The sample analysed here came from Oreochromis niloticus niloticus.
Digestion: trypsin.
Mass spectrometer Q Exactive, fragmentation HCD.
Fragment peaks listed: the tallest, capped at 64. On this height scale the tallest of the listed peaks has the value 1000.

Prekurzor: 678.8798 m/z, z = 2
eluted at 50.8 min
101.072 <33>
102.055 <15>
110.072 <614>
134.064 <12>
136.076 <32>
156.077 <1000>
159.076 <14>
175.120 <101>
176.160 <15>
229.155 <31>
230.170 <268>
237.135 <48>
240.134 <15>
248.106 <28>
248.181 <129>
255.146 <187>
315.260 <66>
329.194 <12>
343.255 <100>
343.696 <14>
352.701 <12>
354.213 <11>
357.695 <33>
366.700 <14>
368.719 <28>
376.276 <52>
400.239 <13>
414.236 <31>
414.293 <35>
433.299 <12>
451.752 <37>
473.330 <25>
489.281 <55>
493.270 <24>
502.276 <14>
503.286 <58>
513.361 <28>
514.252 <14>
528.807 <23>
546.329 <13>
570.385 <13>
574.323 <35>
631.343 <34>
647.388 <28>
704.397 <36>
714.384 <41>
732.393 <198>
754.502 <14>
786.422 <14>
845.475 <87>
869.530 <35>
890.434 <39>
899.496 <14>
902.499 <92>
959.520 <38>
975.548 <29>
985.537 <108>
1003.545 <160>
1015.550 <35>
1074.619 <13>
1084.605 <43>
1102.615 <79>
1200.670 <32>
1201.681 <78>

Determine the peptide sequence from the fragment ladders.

The precursor sits at m/z 678.8798 with charge 2+, so the neutral mass is 1355.745 Da.

Starting from water plus a proton (19.018), the y series reads from the C-terminus:
y1 156.077: +137.059 = H
y2 255.146: +99.069 = V
y3 354.213: +99.067 = V
Taking the last y ion from MH+ leaves 1002.54 = unidentified residues

b fragments, read from the N-terminus, starting with one proton (1.007):
b1 343.255: +342.248 = L/I with the terminal +229.16
b2 503.286: +160.031 = C(+57.02)
b3 574.323: +71.037 = A
b4 631.343: +57.020 = G
b5 732.393: +101.050 = T
b6 845.475: +113.082 = L/I
b7 902.499: +57.024 = G
b8 1003.545: +101.046 = T
b9 1102.615: +99.070 = V
b10 1201.681: +99.066 = V
Going from the last b ion to the whole peptide (MH+ minus water): 137.06 = H

The peptide in the match is [TMT6plex]-LC[Carbamidomethyl]AGTIGTVVH, at 1355.743 Da by calculation. The ladders do not distinguish L from I.

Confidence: high, 99%
Peak annotations: immonium H at 110.072, y1 at 156.077, int GT at 159.076, whole tag at 230.170, y2-H2O at 237.135, y2 at 255.146, a1 at 315.260, b1 at 343.255, y3 at 354.213, b2 at 503.286, a3 at 546.329, b3 at 574.323, b4 at 631.343, a5 at 704.397, b5-H2O at 714.384, b5 at 732.393, b6 at 845.475, b7 at 902.499, a8 at 975.548, b8-H2O at 985.537, b8 at 1003.545, a9 at 1074.619, b9-H2O at 1084.605, b9 at 1102.615, b10 at 1201.681